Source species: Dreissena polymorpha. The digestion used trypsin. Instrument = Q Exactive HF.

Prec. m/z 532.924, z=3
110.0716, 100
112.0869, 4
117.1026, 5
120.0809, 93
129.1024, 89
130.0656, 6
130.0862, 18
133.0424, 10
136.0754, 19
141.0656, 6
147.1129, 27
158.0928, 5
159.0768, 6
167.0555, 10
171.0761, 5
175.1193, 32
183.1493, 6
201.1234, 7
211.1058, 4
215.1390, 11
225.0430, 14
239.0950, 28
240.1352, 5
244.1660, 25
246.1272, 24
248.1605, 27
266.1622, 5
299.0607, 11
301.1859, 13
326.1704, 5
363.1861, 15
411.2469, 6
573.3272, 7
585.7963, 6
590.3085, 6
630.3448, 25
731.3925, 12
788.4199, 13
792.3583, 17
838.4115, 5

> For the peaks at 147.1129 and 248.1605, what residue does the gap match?
Subtraction gives 101.0476, which matches the residue mass of threonine (T) (101.0477).

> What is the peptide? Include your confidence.
MKEDGTFGTGPLDTK [99%]

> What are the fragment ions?
120.0809,F immonium
129.1024,y1-H2O
130.0862,y1-NH3
147.1129,y1
248.1605,y2
326.1704,internal PLD
363.1861,y3
573.3272,y5
630.3448,y6
731.3925,y7
788.4199,y8

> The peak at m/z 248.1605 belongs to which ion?
The peak at m/z 248.1605 is the ion y2, which here means the last 2 residues (TK), charge 1+.

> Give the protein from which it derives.
Peptidase C2 calpain domain-containing protein (DPMN_099115, A0A9D4LEA9), residues 1 to 15.

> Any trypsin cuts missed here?
Missed cleavages: 1; C-terminal to K2.